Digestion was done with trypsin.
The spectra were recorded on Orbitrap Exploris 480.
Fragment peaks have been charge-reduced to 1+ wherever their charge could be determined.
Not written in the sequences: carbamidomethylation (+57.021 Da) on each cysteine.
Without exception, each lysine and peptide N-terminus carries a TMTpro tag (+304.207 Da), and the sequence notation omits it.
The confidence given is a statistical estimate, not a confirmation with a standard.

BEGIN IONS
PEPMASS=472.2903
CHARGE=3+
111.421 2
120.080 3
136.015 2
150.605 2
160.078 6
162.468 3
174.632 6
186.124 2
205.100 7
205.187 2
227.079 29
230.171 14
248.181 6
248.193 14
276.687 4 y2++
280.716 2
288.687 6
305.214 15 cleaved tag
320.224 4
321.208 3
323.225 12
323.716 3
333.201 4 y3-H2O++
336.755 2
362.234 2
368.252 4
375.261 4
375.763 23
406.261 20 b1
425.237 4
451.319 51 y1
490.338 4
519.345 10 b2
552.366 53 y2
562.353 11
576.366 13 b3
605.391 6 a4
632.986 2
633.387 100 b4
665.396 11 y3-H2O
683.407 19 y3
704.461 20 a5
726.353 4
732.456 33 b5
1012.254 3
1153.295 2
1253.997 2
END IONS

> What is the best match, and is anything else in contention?
TLGGVMTK
Estimated confidence: 0.99

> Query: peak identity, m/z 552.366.
Ion: y2. m/z: 552.366. Corresponds to the last 2 residues (TK), charge 1+.